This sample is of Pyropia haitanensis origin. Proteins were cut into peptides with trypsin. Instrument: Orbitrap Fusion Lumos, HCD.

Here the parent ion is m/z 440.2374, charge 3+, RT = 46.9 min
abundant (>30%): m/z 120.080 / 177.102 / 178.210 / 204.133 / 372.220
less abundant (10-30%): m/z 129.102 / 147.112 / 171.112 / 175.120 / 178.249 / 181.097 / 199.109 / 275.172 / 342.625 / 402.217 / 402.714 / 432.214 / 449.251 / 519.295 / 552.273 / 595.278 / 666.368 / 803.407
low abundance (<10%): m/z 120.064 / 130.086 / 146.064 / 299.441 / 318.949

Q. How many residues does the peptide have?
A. 12 residues long.

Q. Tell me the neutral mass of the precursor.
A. Take the m/z, subtract 1.00728, multiply what remains by 3, and you get 1317.690 Da.

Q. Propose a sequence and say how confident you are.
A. GFPTIHFFPAGK - very strong, 99%

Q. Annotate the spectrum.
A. F immonium 120.080; y1-H2O+ 129.102; y1-NH3+ 130.086; y1+ 147.112; PT-CO internal 171.112; a2+ 177.102; PT-H2O internal 181.097; PT internal 199.109; y2+ 204.133; y3+ 275.172; y4+ 372.220; y7++ 402.217; PTIH internal 449.251; y5+ 519.295; y6+ 666.368; y7+ 803.407

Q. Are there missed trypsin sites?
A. It has none.

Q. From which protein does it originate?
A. Uncharacterized protein (I4F81_003466, A0ACC3BSA1, Pyropia yezoensis), residues 1075 to 1086.

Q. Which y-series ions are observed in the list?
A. y1, y2, y3, y4, y5, y6 and y7.

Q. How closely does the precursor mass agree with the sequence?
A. Compared with the calculated m/z (440.2363), the error amounts to +2.6 ppm.